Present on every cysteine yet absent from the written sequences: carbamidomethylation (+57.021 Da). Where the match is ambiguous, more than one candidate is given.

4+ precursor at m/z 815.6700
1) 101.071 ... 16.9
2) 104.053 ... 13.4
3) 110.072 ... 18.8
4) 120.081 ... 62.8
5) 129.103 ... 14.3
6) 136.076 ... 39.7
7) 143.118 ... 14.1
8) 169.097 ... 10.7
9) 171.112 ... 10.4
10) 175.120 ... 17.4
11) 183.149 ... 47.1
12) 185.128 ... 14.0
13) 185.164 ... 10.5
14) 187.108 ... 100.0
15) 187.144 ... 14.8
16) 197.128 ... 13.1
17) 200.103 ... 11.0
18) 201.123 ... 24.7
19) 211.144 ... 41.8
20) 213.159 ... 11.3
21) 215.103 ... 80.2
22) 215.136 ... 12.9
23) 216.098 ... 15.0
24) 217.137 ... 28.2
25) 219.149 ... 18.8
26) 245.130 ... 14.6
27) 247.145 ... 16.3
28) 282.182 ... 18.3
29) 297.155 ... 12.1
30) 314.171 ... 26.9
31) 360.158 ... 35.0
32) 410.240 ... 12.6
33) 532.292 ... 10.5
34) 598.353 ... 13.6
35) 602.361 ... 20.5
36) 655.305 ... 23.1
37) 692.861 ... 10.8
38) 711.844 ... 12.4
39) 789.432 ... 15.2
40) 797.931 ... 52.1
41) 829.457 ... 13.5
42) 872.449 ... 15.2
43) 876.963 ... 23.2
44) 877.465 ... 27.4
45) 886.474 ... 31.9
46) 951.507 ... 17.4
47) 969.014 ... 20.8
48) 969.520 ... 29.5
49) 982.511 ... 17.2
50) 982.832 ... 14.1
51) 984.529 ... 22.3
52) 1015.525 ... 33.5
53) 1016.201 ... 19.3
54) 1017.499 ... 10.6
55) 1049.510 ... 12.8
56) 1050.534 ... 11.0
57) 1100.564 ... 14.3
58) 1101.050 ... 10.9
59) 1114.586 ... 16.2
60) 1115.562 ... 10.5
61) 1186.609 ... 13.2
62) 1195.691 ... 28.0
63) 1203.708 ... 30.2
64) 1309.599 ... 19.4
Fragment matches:
187.11,a2
215.10,b2
120.08,F immonium
797.93,y15^2
136.08,Y immonium
1015.53,y9
886.47,y8
877.47,y17^2 isotope
314.17,b3
876.96,y17^2
110.07,H immonium
282.18,int PLA
982.51,y27^3
101.07,Q immonium
1114.59,y10
789.43,y15-NH3^2
1100.56,y21^2
129.10,y1-H2O
829.46,y7
410.24,int PLAQ
692.86,y13^2
532.29,y15^3
Proposed sequence: DVVFNYLHATAFQGTPLAQAVEGPSENVRK selected as M+1
Posterior probability: 70%
Not ruled out: DVVFNYLHATAFQ[Deamidated]GTPLAQAVEGPSENVRK (prob. 15%)
Source protein: Cytochrome b-c1 complex subunit 1, mitochondrial (UQCRC1, P31930) | Taxon: Homo sapiens | Precursor neutral mass: 3258.651 Da (M+1 peak)

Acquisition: Sample organism: Homo sapiens. Sample conditions: material: prostate tissue, formalin-fixed paraffin-embedded; method: Super-SILAC spike-in standard, SAX fractionation, Q Exactive; extract: whole cell protein extract, FASP digest. Peptides were generated by digestion with trypsin. The peptide ions were fragmented by HCD.